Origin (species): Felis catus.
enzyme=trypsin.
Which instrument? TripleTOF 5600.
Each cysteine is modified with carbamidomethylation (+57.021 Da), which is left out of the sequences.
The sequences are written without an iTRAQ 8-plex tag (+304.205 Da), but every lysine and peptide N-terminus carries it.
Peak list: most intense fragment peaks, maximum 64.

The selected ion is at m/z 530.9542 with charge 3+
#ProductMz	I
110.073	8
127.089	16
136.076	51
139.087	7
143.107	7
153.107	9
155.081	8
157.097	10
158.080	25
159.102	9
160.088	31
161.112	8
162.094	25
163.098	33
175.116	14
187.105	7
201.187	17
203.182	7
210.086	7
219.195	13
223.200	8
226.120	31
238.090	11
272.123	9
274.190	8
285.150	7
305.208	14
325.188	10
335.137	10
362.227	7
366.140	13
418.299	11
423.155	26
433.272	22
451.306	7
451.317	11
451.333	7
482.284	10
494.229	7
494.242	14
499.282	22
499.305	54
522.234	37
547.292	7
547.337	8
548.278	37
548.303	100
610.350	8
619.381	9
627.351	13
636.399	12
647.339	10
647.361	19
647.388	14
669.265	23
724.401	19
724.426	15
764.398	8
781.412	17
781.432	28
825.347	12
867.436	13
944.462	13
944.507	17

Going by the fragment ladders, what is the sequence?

The precursor ion at m/z 530.9542 carries charge 3+, so its neutral mass is 1589.841 Da.

The y series is read from the C-terminus and starts from water plus a proton (19.018):
y1 175.116: +156.098 = R
y2 274.190: +99.074 = V
y4 499.305: +225.115 = tentatively P + Q, order unknown
y5 627.351: +128.046 = Q
y6 724.401: +97.050 = P
y7 781.432: +57.031 = G
y8 944.507: +163.075 = Y
From the final y ion to the full peptide (MH+): 646.34 = an open gap

b series, read from the N-terminus, beginning at a proton (1.007):
b1 433.272: +432.265 = Q with the terminal +304.21
b2 548.303: +115.031 = D
b3 647.361: +99.058 = V
b5 867.436: +220.075 = tentatively G + Y, order unknown

Partial sequence: QDVYGPQ<gap 225.115>VR.

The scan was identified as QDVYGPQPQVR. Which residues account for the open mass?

Gap 225.115 -> PQ (225.111)
The whole peptide comes to 1589.847 Da, against 1589.841 measured.

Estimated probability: 99%
Fragment annotation: {"imm(Y)": 136.076, "y1": 175.116, "y2": 274.190, "int PQV": 325.188, "b1": 433.272, "y4": 499.305, "b2": 548.303, "a3": 619.381, "y5": 627.351, "b3": 647.361, "y6": 724.401, "y7-NH3": 764.398, "y7": 781.432, "b5": 867.436, "y8": 944.507}